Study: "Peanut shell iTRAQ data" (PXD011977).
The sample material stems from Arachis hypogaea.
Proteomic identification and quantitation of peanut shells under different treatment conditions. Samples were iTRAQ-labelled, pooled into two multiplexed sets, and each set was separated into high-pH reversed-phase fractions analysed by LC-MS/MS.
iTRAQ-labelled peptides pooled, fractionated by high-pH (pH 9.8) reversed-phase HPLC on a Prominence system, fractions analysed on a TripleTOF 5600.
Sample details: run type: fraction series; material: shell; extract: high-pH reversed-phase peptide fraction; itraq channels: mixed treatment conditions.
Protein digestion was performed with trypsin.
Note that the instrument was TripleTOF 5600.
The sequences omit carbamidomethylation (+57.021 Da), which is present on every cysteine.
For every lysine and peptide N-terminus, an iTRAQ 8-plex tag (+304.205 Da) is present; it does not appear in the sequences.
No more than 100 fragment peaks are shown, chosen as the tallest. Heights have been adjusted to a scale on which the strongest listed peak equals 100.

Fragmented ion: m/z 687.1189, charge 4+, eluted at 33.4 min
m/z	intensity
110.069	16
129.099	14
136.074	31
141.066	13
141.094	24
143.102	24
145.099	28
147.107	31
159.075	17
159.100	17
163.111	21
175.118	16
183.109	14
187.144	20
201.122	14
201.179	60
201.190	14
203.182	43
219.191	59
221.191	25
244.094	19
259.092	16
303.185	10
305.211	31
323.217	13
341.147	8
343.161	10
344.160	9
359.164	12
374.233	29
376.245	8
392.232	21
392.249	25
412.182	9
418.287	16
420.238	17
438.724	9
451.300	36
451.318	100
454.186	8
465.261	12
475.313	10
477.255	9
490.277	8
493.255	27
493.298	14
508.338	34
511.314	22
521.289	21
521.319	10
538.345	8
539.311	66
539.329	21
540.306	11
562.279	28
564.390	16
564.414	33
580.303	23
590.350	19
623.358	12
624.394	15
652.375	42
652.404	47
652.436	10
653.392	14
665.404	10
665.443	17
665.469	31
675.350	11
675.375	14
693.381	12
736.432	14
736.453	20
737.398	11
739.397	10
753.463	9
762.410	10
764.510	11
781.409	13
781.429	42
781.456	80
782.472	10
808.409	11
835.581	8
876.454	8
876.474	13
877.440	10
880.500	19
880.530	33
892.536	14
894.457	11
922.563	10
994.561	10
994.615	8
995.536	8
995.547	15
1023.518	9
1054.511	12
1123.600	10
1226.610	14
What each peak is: y1 +K = 451.32 | y2 +I = 564.41 | y3 +T = 665.44 | y4 +V = 764.51 | y5(2+) +A = 418.29 | y15(2+) = 876.47 | b1 +S = 392.25 | b2 +F = 539.31 | b3 +I = 652.40 | b4 +E = 781.43 | b5 +V = 880.50 | b6 +N = 994.56 | b7 +E = 1123.60 | a2 = 511.31 | a3 = 624.39 | internal EVN = 343.16 | intact tag = 305.21
Best candidate: SFIEVNEEGTEAAAASAVTIK
P(correct): 99%
Not ruled out: nothing close
Mods: only the fixed ones
Calculated monoisotopic mass: 2744.4694 Da
Explained intensity: 25%
Protein match: Protein kinase domain-containing protein (Ahy_A07g034302, A0A445CBV1)
Protein positions: 327-347
Observed mass: 2744.446 Da